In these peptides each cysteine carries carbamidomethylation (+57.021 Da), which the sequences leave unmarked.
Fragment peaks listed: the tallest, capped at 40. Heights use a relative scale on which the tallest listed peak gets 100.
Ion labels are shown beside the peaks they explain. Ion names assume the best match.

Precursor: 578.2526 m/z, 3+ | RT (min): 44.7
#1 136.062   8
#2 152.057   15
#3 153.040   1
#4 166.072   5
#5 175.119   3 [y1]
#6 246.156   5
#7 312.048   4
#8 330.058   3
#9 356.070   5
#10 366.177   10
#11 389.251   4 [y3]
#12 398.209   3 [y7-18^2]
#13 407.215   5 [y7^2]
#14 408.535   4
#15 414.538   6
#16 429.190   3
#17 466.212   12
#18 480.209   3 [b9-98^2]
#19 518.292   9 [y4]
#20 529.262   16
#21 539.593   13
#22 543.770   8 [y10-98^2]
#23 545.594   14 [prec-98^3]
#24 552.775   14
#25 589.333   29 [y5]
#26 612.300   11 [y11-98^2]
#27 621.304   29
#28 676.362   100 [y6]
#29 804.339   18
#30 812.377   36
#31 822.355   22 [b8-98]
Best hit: [Gln->pyro-Glu]-QNSVHGS[Phospho]FHSAETLR
Confidence: weak
Alternative assignments: [Gln->pyro-Glu]-QNS[Phospho]VHGSFHSAETLR (very weak)
Localization is not certain.
Protein match: BMP-2-inducible protein kinase (Bmp2k, Q91Z96); Location: 1085-1099; Organism: Mus musculus

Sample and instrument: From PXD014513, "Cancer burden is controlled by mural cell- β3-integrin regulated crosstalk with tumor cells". Derived from Mus musculus. Lysis in 8 M urea, dilution to 2 M with HEPES, trypsin digestion, Oasis-HLB desalting, TiO2 phosphopeptide enrichment; LC-MS/MS on Q Exactive Plus. Sample conditions: extract: TiO2 phosphopeptide enrichment. Protease used: trypsin. What were the spectra measured on? Q Exactive Plus.